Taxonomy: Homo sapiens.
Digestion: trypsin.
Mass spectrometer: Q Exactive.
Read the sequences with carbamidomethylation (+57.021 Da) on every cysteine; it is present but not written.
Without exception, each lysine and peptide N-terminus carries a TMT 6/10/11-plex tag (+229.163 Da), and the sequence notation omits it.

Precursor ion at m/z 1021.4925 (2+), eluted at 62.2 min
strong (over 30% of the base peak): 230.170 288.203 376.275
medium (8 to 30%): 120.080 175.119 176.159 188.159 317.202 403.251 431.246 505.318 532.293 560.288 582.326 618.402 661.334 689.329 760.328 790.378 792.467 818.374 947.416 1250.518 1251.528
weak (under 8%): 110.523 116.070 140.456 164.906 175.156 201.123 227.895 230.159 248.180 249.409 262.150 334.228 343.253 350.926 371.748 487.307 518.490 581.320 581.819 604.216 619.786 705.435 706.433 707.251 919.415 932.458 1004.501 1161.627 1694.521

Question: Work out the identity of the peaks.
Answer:
- y1 +K, 376.275
- y2 +E, 505.318
- y3 +L, 618.402
- y4 +S, 705.435
- y5 +S, 792.467
- b1 +S, 317.202
- b2 +N, 431.246
- b3 +E, 560.288
- b4 +E, 689.329
- b5 +E, 818.374
- b6 +E, 947.416
- b9 +TSD, 1250.518
- y2-H2O, 487.307
- a2, 403.251
- a3, 532.293
- a4, 661.334
- a5, 790.378
- a6, 919.415
- tag ion, 230.170

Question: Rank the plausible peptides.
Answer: SNEEEETSDSSLEK
Estimated probability: 0.99

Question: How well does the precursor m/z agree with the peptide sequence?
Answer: Expected m/z 1021.4943; deviation -1.8 ppm.

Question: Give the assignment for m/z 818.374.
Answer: Assignment for m/z 818.374: b5, i.e. the first 5 residues (SNEEE), charge 1+.